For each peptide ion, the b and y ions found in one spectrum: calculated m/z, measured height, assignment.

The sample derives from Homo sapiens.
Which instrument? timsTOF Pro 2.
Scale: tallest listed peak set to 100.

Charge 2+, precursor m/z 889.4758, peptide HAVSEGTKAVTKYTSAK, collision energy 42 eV
peak 305.18 88 [y3]
peak 395.20 100 [b4]
peak 406.23 59 [y4]
peak 524.25 47 [b5]
peak 581.27 39 [b6]
peak 697.39 55 [y6]
peak 798.44 28 [y7]
peak 881.45 47 [b9]
peak 897.50 47 [y8]
peak 968.54 28 [y9]
peak 980.52 26 [b10]
peak 1081.56 12 [b11]
peak 1096.64 11 [y10]
peak 1197.68 50 [y11]
peak 1209.66 53 [b12]
peak 1254.71 25 [y12]
peak 1372.72 11 [b13]
peak 1470.78 15 [y14]
peak 1473.77 12 [b14]
peak 1569.85 11 [y15]

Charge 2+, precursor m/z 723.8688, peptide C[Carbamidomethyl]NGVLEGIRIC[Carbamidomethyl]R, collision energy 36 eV
peak 275.08 76 [b2]
peak 332.10 44 [b3]
peak 431.17 21 [b4]
peak 448.23 100 [y3]
peak 544.25 63 [b5]
peak 673.30 55 [b6]
peak 774.44 35 [y6]
peak 999.50 69 [b9]
peak 1016.57 68 [y8]

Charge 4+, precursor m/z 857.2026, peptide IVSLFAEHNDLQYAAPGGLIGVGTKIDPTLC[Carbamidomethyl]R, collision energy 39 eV
peak 300.19 40 [b3]
peak 413.28 28 [b4]
peak 549.28 80 [y4]
peak 552.30 13 [y9^2]
peak 560.34 33 [b5]
peak 563.78 32 [b10^2]
peak 580.81 87 [y10^2]
peak 620.32 57 [b11^2]
peak 646.33 75 [y5]
peak 658.85 79 [y12^2]
peak 684.35 33 [b12^2]
peak 715.40 76 [y13^2]
peak 761.36 31 [y6]
peak 765.88 29 [b13^2]
peak 800.45 32 [y15^2]
peak 828.96 53 [y16^2]
peak 874.45 47 [y7]
peak 877.49 87 [y17^2]
peak 913.00 100 [y18^2]
peak 948.52 55 [y19^2]
peak 1002.54 28 [y8]
peak 1011.53 48 [b9]
peak 1030.05 37 [y20^2]
peak 1084.06 63 [b21^2]
peak 1094.08 28 [y21^2]
peak 1103.59 29 [y9]
peak 1126.55 40 [b10]
peak 1150.63 39 [y22^2]
peak 1160.61 59 [y10]
peak 1239.64 13 [b11]
peak 1265.16 15 [y24^2]
peak 1316.70 39 [y12]
peak 1367.70 63 [b12]
peak 1429.78 17 [y13]
peak 1672.83 28 [b15]

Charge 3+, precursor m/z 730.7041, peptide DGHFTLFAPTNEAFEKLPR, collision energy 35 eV
peak 272.17 47 [y2]
peak 310.11 43 [b3]
peak 385.26 29 [y3]
peak 395.23 69 [y6^2]
peak 430.75 30 [y7^2]
peak 457.18 38 [b4]
peak 495.27 79 [y8^2]
peak 552.30 28 [y9^2]
peak 558.23 41 [b5]
peak 602.82 31 [y10^2]
peak 642.39 63 [y5]
peak 651.35 49 [y11^2]
peak 665.81 50 [b12^2]
peak 671.31 100 [b6]
peak 686.86 52 [y12^2]
peak 760.40 26 [y13^2]
peak 789.46 53 [y6]
peak 816.94 66 [y14^2]
peak 818.38 59 [b7]
peak 860.50 73 [y7]
peak 867.46 44 [y15^2]
peak 889.42 28 [b8]
peak 941.00 29 [y16^2]
peak 989.54 13 [y8]
peak 1103.58 33 [y9]
peak 1201.56 30 [b11]
peak 1204.63 29 [y10]
peak 1301.68 62 [y11]

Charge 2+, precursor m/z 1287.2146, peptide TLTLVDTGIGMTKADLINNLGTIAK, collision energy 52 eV
peak 429.27 89 [b4]
peak 489.30 100 [y5]
peak 716.43 65 [y7]
peak 1056.64 48 [y10]
peak 1171.67 50 [y11]